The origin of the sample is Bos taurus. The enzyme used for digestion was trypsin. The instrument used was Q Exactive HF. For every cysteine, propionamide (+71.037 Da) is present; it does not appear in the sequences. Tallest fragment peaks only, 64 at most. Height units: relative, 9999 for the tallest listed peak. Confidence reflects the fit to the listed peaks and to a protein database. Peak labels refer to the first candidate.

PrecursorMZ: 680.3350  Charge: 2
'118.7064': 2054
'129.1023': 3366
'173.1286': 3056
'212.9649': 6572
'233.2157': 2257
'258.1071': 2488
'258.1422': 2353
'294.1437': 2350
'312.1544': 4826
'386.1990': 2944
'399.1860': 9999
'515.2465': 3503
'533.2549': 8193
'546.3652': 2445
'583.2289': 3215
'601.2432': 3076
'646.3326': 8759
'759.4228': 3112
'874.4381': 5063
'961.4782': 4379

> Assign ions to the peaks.
533.2549: y4; 646.3326: y5 +I; 759.4228: y6 +I; 961.4782: y8 +SD; 312.1544: b3 +[Gln->pyro-Glu]-QSL; 399.1860: b4 +S; 601.2432: b6 +SD; 129.1023: y1-H2O; 258.1422: y2-NH3; 386.1990: y3-H2O; 515.2465: y4-H2O; 294.1437: b3-H2O; 583.2289: b6-H2O; 258.1071: internal EQ

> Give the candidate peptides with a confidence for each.
[Gln->pyro-Glu]-QSLSSDIIEEQK
Confidence: high
Not ruled out: -

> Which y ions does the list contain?
y4, y5, y6 and y8.